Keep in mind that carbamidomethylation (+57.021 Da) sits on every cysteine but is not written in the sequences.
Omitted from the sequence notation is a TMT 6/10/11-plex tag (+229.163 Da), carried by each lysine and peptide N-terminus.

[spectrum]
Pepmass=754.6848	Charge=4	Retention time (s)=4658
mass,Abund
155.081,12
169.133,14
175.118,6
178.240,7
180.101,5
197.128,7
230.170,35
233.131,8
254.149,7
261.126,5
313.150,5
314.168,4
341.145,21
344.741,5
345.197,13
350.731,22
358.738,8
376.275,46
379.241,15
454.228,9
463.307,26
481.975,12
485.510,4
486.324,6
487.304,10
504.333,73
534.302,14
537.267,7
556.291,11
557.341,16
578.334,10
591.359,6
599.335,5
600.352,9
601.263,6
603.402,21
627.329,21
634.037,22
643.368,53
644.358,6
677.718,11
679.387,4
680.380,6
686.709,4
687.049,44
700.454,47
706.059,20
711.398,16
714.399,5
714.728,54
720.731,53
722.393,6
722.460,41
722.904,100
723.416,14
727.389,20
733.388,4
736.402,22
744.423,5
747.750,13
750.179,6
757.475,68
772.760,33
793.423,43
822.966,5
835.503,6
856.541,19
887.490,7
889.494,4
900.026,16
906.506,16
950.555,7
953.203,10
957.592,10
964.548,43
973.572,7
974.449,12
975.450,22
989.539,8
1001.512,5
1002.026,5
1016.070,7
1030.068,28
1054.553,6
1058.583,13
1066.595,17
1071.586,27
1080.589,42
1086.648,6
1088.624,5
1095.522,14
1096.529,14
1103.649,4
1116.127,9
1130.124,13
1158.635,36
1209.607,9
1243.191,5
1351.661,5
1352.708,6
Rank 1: KEAGELKPEEEMTVGPVQK (almost certain)
Modifications: only the fixed ones | Monoisotopic mass: 3014.7133 Da | From protein: Coatomer subunit beta (COPB1, A0ABI7YNT6) | Residues: 495-513 | Taxon: Felis catus | Precursor neutral mass: 3014.710 Da
Ion assignments: 504.33 y2 | 757.48 y5 | 643.37 b11^3+ | 720.73 b13^3+ | 700.45 y4 | 376.28 y1 | 687.05 b12^3+ | 964.55 b11^2+ | 1080.59 b13^2+ | 722.46 b7^2+ | 1158.64 b15^2+ | 230.17 whole tag | 772.76 b15^3+ | 1030.07 b12^2+ | 350.73 y4^2+ | 603.40 y3 | 856.54 y6 | 900.03 b10^2+ | 557.34 b9^3+ | 379.24 y5^2+ | 169.13 PV-CO internal | 1130.12 b14^2+ | 155.08 GP internal | 481.98 b7^3+ | 487.30 y2-NH3 | 957.59 y7 | 600.35 b10^3+ | 358.74 b2^2+ | 973.57 b5 | 197.13 PV internal | 254.15 VGP internal | 1086.65 b6 | 835.50 b9^2+ | 750.18 p-H2O^4+ | 486.32 y2-H2O | 1088.62 y8

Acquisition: Sample from Felis catus. The sample: material: kidney cortex. Protease: trypsin. Measurements were performed with Orbitrap Fusion Lumos as the instrument.